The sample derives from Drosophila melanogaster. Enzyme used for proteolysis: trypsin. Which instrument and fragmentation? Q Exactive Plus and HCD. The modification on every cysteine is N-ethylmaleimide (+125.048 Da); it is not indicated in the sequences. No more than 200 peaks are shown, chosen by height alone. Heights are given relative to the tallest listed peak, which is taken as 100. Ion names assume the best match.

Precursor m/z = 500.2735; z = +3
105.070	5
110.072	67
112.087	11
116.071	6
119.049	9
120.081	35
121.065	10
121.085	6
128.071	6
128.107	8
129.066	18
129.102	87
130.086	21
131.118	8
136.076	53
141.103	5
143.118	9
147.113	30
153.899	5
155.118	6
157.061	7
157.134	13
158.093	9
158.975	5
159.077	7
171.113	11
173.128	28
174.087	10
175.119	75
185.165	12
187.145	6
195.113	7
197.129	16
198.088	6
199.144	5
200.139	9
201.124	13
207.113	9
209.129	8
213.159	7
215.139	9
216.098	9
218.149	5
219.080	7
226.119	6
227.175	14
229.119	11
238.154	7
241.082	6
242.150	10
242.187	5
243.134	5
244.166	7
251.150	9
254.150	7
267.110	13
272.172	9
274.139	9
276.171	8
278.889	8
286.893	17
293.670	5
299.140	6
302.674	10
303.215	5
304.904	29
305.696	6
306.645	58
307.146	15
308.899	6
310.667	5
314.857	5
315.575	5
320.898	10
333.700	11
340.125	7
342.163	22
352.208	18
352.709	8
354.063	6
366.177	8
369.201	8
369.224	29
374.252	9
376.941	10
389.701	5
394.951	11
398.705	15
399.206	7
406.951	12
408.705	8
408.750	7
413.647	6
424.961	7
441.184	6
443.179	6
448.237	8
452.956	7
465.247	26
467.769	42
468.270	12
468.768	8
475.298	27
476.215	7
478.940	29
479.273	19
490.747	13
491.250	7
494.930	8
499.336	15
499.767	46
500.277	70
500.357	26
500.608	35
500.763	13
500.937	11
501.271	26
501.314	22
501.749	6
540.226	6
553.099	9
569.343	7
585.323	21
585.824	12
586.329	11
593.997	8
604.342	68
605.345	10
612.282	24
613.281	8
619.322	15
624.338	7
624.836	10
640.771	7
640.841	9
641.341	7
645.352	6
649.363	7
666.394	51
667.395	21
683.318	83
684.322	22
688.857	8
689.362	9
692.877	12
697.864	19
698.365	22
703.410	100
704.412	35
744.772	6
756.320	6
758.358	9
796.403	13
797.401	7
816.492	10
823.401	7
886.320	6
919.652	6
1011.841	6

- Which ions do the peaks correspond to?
  110.072 = immonium H, 112.087 = immonium R-NH3, 158.093 = y1-NH3, 175.119 = y1, 238.154 = y4++, 267.110 = b2, 293.670 = y5-H2O++, 302.674 = y5++, 303.215 = y2, 306.645 = b5++, 307.146 = b5++ isotope, 342.163 = b6++, 352.208 = y6++, 352.709 = y6++ isotope, 366.177 = b3, 374.252 = y3, 389.701 = b7-H2O++, 398.705 = b7++, 399.206 = b7++ isotope, 408.750 = y7++, 448.237 = b8++, 465.247 = b4, 475.298 = y4, 478.940 = precursor-CH4SO+++, 479.273 = precursor-CH4SO+++ isotope, 500.277 = precursor+++, 500.608 = precursor+++ isotope, 604.342 = y5, 605.345 = y5 isotope, 612.282 = b5, 613.281 = b5 isotope, 619.322 = b6-CH4SO, 683.318 = b6, 684.322 = b6 isotope, 703.410 = y6, 704.412 = y6 isotope, 796.403 = b7, 797.401 = b7 isotope, 816.492 = y7

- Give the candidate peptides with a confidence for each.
  HEVVM(ox)AIVETAKR (0.99)